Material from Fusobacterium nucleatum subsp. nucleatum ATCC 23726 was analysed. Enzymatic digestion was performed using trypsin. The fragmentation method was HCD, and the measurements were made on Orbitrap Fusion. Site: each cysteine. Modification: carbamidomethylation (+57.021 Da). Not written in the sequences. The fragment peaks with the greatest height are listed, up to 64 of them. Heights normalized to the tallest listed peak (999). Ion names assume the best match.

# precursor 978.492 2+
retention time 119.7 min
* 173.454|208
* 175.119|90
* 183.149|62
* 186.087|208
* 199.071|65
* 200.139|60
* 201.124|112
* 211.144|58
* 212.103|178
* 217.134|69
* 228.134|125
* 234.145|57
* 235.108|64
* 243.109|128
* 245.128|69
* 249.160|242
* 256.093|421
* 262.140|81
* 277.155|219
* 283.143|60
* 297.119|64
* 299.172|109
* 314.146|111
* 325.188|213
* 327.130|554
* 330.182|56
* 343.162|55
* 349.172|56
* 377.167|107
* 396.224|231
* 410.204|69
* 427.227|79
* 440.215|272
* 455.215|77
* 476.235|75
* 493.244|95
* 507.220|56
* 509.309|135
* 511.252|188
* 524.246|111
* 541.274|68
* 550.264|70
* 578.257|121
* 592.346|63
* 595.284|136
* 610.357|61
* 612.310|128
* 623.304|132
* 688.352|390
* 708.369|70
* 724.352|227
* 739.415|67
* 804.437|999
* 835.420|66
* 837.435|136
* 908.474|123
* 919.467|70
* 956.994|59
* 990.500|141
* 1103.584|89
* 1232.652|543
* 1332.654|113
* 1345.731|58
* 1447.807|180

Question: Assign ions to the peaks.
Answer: 175.119: y1; 249.160: a2; 277.155: b2; 299.172: int NLA; 325.188: int PNL; 327.130: int DPN; 343.162: int IND; 396.224: a3; 440.215: int DPNL; 493.244: b4-H2O; 511.252: b4; 804.437: y7; 919.467: y8; 990.500: y9; 1103.584: y10; 1332.654: y12

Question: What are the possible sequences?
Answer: IYFSINDIADPNLAFSR
Certainty: strong

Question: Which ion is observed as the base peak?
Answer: m/z 804.437 corresponds to y7, i.e. the last 7 residues (PNLAFSR), charge 1+.

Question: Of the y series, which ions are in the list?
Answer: y1, y7, y8, y9, y10 and y12.

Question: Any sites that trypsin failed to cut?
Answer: No missed cleavages.